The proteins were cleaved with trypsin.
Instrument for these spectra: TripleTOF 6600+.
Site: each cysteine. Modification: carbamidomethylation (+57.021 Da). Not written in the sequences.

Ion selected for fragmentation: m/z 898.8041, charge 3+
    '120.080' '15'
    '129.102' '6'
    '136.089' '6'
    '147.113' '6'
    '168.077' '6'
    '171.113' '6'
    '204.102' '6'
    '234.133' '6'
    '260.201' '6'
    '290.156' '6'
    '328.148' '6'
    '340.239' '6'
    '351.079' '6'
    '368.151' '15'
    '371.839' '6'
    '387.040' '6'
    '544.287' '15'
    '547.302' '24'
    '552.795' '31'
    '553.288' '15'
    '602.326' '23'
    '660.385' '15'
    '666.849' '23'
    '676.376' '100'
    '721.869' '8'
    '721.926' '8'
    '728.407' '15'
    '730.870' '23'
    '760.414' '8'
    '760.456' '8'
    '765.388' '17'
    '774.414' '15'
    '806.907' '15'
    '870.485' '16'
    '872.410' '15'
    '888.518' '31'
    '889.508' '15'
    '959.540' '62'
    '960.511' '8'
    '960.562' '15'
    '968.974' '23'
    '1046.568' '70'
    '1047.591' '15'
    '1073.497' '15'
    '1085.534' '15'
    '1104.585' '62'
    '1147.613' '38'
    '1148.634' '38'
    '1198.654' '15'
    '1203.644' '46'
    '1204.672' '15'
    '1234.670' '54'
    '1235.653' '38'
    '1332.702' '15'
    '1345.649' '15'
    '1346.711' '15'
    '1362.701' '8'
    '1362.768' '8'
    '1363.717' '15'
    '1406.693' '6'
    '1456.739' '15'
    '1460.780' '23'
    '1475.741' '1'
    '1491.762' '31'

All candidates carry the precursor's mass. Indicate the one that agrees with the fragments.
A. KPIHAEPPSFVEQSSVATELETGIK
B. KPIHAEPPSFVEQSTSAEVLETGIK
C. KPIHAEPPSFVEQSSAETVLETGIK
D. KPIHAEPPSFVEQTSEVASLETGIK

B, which is KPIHAEPPSFVEQSTSAEVLETGIK. Totals of matched b and y ions: 18 for A, 21 for B, 18 for C and 18 for D.

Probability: 99%
Ion assignments:
- 147.113: y1
- 260.201: y2
- 547.302: y5
- 660.385: y6
- 888.518: y8
- 959.540: y9
- 1046.568: y10
- 1147.613: y11
- 1234.670: y12
- 1362.701: y13
- 1491.762: y14
- 676.376: b6
- 870.485: b8
- 1104.585: b10
- 552.795: b10²⁺
- 1203.644: b11
- 602.326: b11²⁺
- 1332.702: b12
- 666.849: b12²⁺
- 1460.780: b13
- 730.870: b13²⁺
- 129.102: y1-H2O
- 544.287: b10-NH3²⁺
- 721.869: b13-H2O²⁺
- 765.388: b14-H2O²⁺
- 171.113: internal GI
- 120.080: imm(F)